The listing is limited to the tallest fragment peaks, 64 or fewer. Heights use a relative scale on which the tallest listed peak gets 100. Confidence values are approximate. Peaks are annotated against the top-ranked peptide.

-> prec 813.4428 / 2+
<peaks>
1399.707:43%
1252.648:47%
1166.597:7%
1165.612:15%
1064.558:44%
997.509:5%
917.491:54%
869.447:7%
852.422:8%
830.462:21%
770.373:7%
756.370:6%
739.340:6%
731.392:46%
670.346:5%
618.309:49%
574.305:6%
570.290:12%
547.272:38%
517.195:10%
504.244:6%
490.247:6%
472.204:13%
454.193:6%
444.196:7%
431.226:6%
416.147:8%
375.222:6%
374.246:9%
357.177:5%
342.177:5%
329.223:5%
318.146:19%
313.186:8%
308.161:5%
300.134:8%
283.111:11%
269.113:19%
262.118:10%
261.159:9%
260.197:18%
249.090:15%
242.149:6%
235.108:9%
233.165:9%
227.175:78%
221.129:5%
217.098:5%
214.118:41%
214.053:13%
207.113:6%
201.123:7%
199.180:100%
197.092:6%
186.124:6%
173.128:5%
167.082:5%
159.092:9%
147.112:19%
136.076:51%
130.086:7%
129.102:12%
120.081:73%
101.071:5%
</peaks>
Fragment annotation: 120.081: imm F; 129.102: y1-H2O; 130.086: y1-NH3; 147.112: y1; 199.180: a2; 207.113: internal-FS-CO; 217.098: internal-FS-H2O; 227.175: b2; 233.165: internal-LF-CO; 235.108: internal-FS; 242.149: internal-LAG; 260.197: y2; 261.159: internal-LF; 357.177: internal-LAGD; 374.246: b3; 375.222: y3; 490.247: y4; 547.272: y5; 574.305: y11-H2O++; 618.309: y6; 731.392: y7; 830.462: y8; 917.491: y9; 1064.558: y10; 1165.612: y11; 1252.648: y12; 1399.707: y13
Sequence: LLFSTFSVLAGDDLK (0.99)
Mods: none
Molecular formula: C76H120N16O23
Calculated mass: 1624.8712 Da
Error: -0.1 ppm
Intensity explained: 66%
Backbone bonds with an ion: 13 of 14
Measured neutral mass: 1624.871 Da
Order not shown by the fragments: none

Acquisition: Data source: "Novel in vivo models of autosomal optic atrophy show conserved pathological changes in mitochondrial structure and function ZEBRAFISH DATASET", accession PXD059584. This sample is of Danio rerio origin. Experimental condition: material: larval heads. Peptides were generated by digestion with trypsin. Acquisition instrument: Q Exactive. Where isotope peaks gave a fragment's charge, it was converted to its singly charged m/z.